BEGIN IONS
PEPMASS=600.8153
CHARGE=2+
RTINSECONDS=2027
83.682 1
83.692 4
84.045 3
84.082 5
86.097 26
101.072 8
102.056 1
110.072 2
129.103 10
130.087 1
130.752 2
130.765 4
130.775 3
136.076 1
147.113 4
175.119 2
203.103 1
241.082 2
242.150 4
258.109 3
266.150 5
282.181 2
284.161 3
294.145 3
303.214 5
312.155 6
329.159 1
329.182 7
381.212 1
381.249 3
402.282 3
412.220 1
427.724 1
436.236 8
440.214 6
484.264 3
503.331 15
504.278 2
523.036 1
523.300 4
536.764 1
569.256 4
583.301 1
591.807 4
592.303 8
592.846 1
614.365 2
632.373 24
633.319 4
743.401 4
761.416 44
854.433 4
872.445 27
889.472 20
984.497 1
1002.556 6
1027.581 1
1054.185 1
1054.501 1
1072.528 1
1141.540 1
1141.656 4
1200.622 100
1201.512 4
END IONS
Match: [Gln->pyro-Glu]-QSLQEETVRK (prob. 99%)
PTMs: cyclisation to pyroglutamate on the N-terminus | Molecular formula: C50H85N15O19 | Share of listed intensity explained: 83% | Backbone bonds with an ion: 8 of 9 | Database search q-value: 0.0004
Ion assignments: 84.045 a1 | 84.082 imm(K-17) | 86.097 imm(L/I) | 101.072 imm(Q) | 102.056 imm(E) | 129.103 y1-18 | 130.087 y1-17 | 147.113 y1 | 242.150 LQ internal | 258.109 QE internal | 284.161 a3 | 294.145 b3-18 | 303.214 y2 | 312.155 b3 | 329.182 SLQ internal | 381.212 y6^2+ | 402.282 y3 | 412.220 a4 | 436.236 y7-18^2+ | 440.214 b4 | 503.331 y4 | 569.256 b5 | 591.807 p-18^2+ | 592.303 p-17^2+ | 614.365 y5-18 | 632.373 y5 | 743.401 y6-18 | 761.416 y6 | 872.445 y7-17 | 889.472 y7 | 1002.556 y8 | 1200.622 p

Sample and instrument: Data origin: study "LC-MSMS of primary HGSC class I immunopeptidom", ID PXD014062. The sample was obtained from Homo sapiens. Experimental condition: material: ovarian tumor tissue; clinical group: high-grade serous ovarian carcinoma; extract: MHC class I immunoprecipitated peptides (W6/32). The samples were not digested with a protease. The spectra were recorded on Q Exactive HF.